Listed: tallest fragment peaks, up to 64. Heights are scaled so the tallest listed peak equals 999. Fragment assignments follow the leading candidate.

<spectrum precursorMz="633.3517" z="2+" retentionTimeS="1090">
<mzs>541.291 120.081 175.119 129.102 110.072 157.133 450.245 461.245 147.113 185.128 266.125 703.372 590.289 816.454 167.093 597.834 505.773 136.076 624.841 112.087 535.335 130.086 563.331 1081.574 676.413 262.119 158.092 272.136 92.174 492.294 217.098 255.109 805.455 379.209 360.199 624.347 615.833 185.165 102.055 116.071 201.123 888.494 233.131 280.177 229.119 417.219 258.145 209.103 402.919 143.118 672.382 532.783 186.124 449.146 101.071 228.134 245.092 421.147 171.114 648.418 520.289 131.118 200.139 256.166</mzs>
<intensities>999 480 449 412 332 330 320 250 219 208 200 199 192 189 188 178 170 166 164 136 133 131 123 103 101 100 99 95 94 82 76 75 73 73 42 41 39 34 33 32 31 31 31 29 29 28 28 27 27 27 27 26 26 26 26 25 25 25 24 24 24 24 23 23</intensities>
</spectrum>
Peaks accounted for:
* 175.119 = y1
* 360.199 = y3
* 461.245 = y4
* 590.289 = y5
* 703.372 = y6
* 816.454 = y7
* 505.773 = y8++
* 1081.574 = y9
* 541.291 = y9++
* 597.834 = y10++
* 185.128 = b2
* 256.166 = b3
* 450.245 = b4
* 563.331 = b5
* 676.413 = b6
* 805.455 = b7
* 158.092 = y1-NH3
* 272.136 = y2-NH3
* 532.783 = y9-NH3++
* 888.494 = b8-H2O
* 157.133 = a2
* 535.335 = a5
* 648.418 = a6
* 624.347 = parent-H2O++
* 624.841 = parent-NH3++
* 266.125 = internal AH(cam)
* 379.209 = internal IAH(cam)
* 492.294 = internal IAH(cam)L
* 102.055 = immonium E
* 110.072 = immonium H
* 112.087 = immonium R-NH3
Match: AIAH(cam)LIETANR (prob. 90%)
Modified residues: carbamidomethylation on H4
Monoisotopic mass: 1264.6888 Da
Cleavages seen: 9 of 10
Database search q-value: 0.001
Species: Aliivibrio salmonicida

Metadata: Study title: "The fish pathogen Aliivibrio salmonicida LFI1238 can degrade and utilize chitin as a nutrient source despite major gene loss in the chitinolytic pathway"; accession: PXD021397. The biological source of the sample is Aliivibrio salmonicida LFI1238. The sample: strain: LFI1238; medium: minimal medium with 1% beta-chitin as sole carbon source; time: mid-exponential phase. Proteins were subjected to digestion with trypsin. Spectra were acquired by HCD fragmentation; the instrument was Q Exactive.